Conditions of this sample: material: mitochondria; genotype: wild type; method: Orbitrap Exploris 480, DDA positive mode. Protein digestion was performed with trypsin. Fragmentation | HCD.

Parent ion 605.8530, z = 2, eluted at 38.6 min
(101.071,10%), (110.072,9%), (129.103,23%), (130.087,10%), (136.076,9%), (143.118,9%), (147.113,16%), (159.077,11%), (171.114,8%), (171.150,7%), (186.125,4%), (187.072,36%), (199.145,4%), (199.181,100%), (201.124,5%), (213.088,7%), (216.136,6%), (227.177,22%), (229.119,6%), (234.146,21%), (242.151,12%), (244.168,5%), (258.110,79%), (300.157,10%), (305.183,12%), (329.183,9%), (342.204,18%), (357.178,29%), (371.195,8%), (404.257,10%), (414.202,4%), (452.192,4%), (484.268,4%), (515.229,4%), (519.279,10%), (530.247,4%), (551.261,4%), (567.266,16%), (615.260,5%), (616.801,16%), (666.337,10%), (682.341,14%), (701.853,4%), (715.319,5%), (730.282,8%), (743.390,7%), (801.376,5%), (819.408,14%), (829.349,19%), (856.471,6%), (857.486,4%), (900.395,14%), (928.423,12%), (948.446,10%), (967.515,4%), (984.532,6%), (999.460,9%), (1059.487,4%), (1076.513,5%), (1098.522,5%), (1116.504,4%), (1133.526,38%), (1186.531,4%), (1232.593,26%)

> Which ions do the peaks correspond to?
147.113 (y1), 244.168 (y2), 743.390 (y6), 856.471 (y7), 984.532 (y8), 227.177 (b2), 484.268 (b8^2), 129.103 (y1-H2O), 130.087 (y1-NH3), 967.515 (y8-NH3), 199.181 (a2), 329.183 (internal-QLS), 101.071 (Imm-Q), 110.072 (Imm-H)

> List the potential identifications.
#1 LIQLSQFHPK (confidence 0.99)

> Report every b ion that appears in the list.
b2 and b8.